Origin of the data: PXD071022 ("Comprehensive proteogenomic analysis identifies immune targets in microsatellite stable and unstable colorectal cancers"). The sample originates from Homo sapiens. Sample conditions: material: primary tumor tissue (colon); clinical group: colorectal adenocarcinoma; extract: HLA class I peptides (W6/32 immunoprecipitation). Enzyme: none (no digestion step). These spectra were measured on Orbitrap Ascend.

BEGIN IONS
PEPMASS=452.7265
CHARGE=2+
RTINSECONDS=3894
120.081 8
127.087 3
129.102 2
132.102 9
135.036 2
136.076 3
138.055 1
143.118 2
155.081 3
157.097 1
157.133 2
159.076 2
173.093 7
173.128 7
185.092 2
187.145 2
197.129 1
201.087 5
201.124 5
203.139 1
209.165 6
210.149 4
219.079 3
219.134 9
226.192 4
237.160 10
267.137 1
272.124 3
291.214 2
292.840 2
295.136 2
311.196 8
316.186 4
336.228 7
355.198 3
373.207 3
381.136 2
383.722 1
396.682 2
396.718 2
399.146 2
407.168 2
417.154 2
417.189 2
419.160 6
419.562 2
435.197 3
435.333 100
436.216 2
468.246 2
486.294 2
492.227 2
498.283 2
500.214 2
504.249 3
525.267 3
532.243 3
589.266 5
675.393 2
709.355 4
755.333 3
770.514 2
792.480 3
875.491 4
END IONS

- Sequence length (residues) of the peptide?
  9 amino acid residues.

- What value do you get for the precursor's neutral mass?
  903.438 Da, from (m/z − 1.00728) × 2.

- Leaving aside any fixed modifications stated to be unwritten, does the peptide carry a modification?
  Yes - oxidation on M4.

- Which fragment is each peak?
  132.102 -> y1, 173.093 -> a2, 201.087 -> b2, 201.124 -> y2-H2O, 219.134 -> y2, 272.124 -> b3, 316.186 -> y3, 355.198 -> y4-H2O, 373.207 -> y4, 419.160 -> b4, 468.246 -> b5-CH4SO, 486.294 -> y5, 504.249 -> a5, 525.267 -> b6-CH4SO, 532.243 -> b5, 589.266 -> b6, 709.355 -> b8-CH4SO, 755.333 -> b8-H2O

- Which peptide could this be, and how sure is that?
  AEAM(ox)LGPSL [near certain]

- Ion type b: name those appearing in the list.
  b2, b3, b4, b5 and b6.